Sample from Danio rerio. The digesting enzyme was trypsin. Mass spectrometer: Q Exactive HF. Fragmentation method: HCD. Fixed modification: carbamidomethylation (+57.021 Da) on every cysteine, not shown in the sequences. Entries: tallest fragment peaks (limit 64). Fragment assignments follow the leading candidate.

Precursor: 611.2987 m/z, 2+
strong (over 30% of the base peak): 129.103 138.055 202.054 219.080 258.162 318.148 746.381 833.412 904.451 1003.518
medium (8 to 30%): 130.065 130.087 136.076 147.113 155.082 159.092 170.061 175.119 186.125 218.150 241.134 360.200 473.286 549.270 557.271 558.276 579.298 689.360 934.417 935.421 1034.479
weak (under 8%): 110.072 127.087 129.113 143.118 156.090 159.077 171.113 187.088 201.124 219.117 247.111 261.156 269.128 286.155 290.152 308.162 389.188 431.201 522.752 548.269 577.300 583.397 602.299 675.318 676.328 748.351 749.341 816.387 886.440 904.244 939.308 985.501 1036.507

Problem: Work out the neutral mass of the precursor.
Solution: Subtract 1.00728 from the m/z and multiply the result by 2: 1220.583 Da.

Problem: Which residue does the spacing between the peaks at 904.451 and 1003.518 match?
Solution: The residue mass of valine (V) is 99.068, which matches the gap of 99.067.

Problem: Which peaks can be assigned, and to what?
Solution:
ion	m/z
y(1)	175.119
y(3)	360.200
y(4)	473.286
y(6)	689.360
y(7)	746.381
y(8)	833.412
y(9)	904.451
y(10)	1003.518
b(2)	219.080
b(3)	318.148
b(4)	389.188
y(2)-NH3	286.155
y(8)-NH3	816.387
y(9)-H2O	886.440
y(10)-H2O	985.501
b(2)-CH4SO	155.082
a(3)	290.152
p-CH4SO^2+	579.298
p-H2O^2+	602.299
internal VA-CO	143.118
internal AS	159.077
internal VA	171.113
internal M[Oxidation]V-CO	219.117
internal M[Oxidation]V	247.111
imm. R	129.113

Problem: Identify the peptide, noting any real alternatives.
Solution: AM[Oxidation]VASGSELGQR (confident)